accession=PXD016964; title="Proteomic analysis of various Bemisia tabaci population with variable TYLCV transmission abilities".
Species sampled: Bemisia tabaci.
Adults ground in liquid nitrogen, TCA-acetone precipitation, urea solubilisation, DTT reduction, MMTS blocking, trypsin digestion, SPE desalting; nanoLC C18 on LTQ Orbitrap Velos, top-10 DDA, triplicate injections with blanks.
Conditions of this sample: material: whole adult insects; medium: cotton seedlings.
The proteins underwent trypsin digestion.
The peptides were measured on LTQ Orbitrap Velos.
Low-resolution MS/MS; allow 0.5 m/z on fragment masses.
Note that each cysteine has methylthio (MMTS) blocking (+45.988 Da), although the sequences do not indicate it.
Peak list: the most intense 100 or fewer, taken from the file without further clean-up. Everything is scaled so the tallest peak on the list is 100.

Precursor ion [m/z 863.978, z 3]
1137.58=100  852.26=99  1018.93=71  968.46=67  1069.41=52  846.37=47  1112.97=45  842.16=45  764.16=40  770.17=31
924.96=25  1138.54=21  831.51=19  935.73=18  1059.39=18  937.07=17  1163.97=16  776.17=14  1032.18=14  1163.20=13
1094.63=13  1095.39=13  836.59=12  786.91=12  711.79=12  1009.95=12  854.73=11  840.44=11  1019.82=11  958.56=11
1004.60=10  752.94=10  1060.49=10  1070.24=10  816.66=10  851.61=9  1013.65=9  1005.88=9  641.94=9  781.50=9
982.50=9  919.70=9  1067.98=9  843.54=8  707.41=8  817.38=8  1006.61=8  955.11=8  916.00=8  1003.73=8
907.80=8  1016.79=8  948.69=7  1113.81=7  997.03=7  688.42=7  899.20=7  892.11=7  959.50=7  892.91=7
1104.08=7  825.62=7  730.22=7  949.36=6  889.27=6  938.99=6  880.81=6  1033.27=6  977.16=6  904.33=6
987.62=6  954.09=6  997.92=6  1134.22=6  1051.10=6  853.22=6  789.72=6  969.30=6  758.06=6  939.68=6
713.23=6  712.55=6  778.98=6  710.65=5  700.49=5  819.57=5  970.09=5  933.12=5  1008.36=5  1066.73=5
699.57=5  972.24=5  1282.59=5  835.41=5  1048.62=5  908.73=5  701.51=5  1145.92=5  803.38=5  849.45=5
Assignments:
y6 700.49
y12^2 752.94
y15^2 924.96
y16^2 968.46
y17^2 1018.93
y18^2 1069.41
y19^2 1112.97
b14^2 831.51
Suggested sequence: DCTSTTSESQCYNCNDIGHFAR
Match confidence: 90%
Runners-up: none in contention
Modifications: only the fixed ones
Formula: C100H152N30O39S6
Monoisotopic mass: 2588.9157 Da
Explained intensity: 22%
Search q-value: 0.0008
From protein: CCHC-type domain-containing protein (BEMITA_LOCUS10925, A0A9P0CEG2)
Organism: Bemisia tabaci